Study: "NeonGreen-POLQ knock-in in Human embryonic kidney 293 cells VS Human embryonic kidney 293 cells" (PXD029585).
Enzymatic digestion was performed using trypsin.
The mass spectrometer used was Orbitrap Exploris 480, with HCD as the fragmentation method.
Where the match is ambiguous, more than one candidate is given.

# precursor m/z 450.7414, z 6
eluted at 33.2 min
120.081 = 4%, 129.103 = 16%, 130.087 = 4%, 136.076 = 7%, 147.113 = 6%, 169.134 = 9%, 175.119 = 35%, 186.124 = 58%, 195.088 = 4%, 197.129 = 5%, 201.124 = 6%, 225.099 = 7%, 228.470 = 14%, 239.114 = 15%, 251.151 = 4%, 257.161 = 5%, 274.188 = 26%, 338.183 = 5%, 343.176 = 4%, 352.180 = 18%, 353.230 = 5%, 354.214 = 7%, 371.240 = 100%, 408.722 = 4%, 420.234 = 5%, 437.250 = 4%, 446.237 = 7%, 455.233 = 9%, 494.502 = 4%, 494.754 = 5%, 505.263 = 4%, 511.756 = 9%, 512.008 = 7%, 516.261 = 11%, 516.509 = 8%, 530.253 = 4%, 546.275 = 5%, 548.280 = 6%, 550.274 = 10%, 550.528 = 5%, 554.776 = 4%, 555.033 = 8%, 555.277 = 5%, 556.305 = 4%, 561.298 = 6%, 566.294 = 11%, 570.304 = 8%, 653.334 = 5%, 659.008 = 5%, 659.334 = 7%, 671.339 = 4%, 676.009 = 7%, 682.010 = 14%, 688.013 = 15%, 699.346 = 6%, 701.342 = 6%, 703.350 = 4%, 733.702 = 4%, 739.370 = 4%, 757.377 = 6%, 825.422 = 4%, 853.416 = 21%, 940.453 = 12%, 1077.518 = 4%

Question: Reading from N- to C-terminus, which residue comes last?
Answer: It is arginine (R).

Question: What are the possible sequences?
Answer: HTVVEHLVSHHSPQRTESPGIPVR
ID confidence: very high, 99%
Alternative assignments: none found

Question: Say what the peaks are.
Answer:
internal PV-CO: 169.134
y1+: 175.119
y3++: 186.124
internal PV: 197.129
internal TV: 201.124
internal SH: 225.099
b2+: 239.114
internal HL: 251.151
y2-NH3+: 257.161
y2+: 274.188
b3+: 338.183
b6-H2O++: 343.176
b6++: 352.180
y3-H2O+: 353.230
y3-NH3+: 354.214
y3+: 371.240
b7++: 408.722
b4+: 437.250
b12+++: 455.233
b5-H2O+: 548.280
b10-H2O++: 561.298
b5+: 566.294
b10++: 570.304
b17+++: 659.008
b18+++: 688.013
internal PQRTES: 699.346
b6+: 703.350
b20+++: 739.370

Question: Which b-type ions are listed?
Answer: b2, b3, b4, b5, b6, b7, b10, b12, b17, b18 and b20.

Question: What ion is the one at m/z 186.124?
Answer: The ion y3++ accounts for m/z 186.124: the last 3 residues (PVR), charge 2+.